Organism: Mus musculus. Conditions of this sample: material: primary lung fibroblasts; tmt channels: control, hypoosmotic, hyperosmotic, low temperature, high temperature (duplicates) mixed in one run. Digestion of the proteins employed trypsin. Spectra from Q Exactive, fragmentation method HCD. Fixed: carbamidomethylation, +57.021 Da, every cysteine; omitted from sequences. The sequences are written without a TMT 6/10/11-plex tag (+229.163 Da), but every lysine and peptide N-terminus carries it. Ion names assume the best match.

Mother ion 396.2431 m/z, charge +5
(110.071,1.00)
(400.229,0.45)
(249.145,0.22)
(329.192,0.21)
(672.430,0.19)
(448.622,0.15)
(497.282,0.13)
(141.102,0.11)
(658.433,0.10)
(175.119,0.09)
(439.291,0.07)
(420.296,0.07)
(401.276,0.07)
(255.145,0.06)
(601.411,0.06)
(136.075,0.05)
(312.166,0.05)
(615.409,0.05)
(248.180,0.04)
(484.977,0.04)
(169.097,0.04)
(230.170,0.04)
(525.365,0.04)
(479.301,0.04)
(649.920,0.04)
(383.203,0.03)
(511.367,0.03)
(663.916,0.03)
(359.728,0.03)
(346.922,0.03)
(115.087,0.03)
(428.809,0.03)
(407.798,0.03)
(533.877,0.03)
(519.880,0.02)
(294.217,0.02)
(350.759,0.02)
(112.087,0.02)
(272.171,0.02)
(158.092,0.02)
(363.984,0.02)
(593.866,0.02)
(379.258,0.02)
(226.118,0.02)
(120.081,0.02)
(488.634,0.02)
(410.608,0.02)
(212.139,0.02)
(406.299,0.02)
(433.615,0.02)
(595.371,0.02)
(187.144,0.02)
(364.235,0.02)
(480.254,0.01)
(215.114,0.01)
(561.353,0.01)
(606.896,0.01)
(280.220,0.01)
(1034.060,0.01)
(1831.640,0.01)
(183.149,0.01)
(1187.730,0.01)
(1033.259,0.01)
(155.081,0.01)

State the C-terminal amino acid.
R, that is, arginine.

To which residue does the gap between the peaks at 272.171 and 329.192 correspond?
That is a gap of 57.021, so it matches glycine (G) (residue mass 57.021).

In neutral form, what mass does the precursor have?
1976.179 Da, which is the difference m/z − 1.00728 multiplied by 5.

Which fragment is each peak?
110.071 [H immonium] | 112.087 [R-NH3 immonium] | 136.075 [Y immonium] | 141.102 [internal PA-CO] | 155.081 [internal GP] | 158.092 [y1-NH3+] | 169.097 [internal PA] | 175.119 [y1+] | 226.118 [internal PAG] | 230.170 [intact tag] | 249.145 [y5++] | 255.145 [y2-NH3+] | 272.171 [y2+] | 294.217 [b1++] | 312.166 [y3-NH3+] | 329.192 [y3+] | 350.759 [b2++] | 383.203 [y4-NH3+] | 400.229 [y4+] | 410.608 [b6+++] | 420.296 [b3-NH3++] | 428.809 [b3++] | 448.622 [b7+++] | 480.254 [y5-NH3+] | 497.282 [y5+] | 525.365 [b5-NH3++] | 533.877 [b5++] | 606.896 [b6-NH3++] | 615.409 [b6++] | 663.916 [b7-NH3++] | 672.430 [b7++]

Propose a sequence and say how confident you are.
KLRPLYNHPAGPR (secure)

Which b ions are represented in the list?
b1, b2, b3, b5, b6 and b7.

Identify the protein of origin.
Mitochondrial pyruvate carrier 2 (Mpc2, Q9D023), residues 27 to 39.

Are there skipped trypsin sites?
1, namely after K1.